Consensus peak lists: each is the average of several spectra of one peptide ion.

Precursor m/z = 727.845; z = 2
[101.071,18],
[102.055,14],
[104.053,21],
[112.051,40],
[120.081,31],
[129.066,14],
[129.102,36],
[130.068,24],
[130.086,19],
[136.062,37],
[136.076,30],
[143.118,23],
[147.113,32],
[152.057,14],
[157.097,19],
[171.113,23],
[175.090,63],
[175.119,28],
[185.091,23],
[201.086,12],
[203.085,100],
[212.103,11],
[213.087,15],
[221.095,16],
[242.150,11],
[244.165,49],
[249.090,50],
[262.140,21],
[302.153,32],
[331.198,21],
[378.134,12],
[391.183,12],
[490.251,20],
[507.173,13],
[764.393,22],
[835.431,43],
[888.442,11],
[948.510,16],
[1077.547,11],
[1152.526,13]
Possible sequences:
1. M(ox)TEEIAGFQTSPK (0.99)
Modified residues: oxidation on M1
Chemical formula: C62H99N15O23S
Theoretical neutral mass: 1453.6759 Da
Share of listed intensity explained: 45%
Protein: Hydrogenase-2 operon protein HybE (hybE, P0AAN1)
Location: 1-13
Marked peaks:
- imm. Q, 101.071
- imm. E, 102.055
- imm. M, 104.053
- imm. F, 120.081
- y1-H2O, 129.102
- y1-NH3, 130.086
- y1, 147.113
- b2-CH4SO, 185.091
- a2, 221.095
- int. IAG, 242.150
- y2, 244.165
- b2, 249.090
- y3, 331.198
- b3, 378.134
- b4, 507.173
- y7, 764.393
- y8, 835.431
- y9, 948.510
- y10, 1077.547

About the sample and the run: Species sampled: Escherichia coli. Fragmentation technique: HCD.